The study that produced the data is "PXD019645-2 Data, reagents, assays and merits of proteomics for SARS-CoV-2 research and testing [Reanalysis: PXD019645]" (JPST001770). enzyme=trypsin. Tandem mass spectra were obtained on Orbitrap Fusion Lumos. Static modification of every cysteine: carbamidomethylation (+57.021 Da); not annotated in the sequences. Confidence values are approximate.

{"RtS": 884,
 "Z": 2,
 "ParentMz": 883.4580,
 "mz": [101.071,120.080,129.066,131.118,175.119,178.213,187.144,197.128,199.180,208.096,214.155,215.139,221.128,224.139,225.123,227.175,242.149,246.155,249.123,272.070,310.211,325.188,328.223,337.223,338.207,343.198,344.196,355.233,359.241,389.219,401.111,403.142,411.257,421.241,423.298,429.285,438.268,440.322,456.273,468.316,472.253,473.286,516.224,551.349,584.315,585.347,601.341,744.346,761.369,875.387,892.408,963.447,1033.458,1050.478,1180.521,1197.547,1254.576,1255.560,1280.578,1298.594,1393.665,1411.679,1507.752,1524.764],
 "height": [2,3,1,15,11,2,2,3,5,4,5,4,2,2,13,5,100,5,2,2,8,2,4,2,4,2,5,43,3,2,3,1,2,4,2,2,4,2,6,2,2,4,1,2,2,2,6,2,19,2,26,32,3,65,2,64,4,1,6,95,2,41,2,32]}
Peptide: LQLLTFSAMCQNLAR, probability 99%
Chemical formula: C76H128N22O22S2
Monoisotopic mass: 1764.9015 Da
Explained intensity: 90%
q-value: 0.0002
Neutral mass: 1764.901 Da
Peak identities: 101.071 Imm-Q, 120.080 Imm-F, 175.119 y1, 187.144 internal LT-CO, 197.128 internal LT-H2O, 199.180 internal LL-CO, 214.155 a2, 215.139 internal LT, 221.128 internal TF-CO, 224.139 b2-H2O, 225.123 b2-NH3, 227.175 internal LL, 242.149 b2, 246.155 y2, 249.123 internal TF, 310.211 internal LLT-H2O, 328.223 internal LLT, 337.223 b3-H2O, 338.207 b3-NH3, 355.233 b3, 359.241 y3, 403.142 internal CQN, 440.322 a4, 468.316 b4, 473.286 y4, 516.224 internal CQNL, 551.349 b5-H2O, 584.315 y5-NH3, 601.341 y5, 744.346 y6-NH3, 761.369 y6, 875.387 y7-NH3, 892.408 y7, 963.447 y8, 1033.458 y9-NH3, 1050.478 y9, 1180.521 y10-NH3, 1197.547 y10, 1280.578 y11-H2O, 1298.594 y11, 1393.665 y12-H2O, 1411.679 y12, 1524.764 y13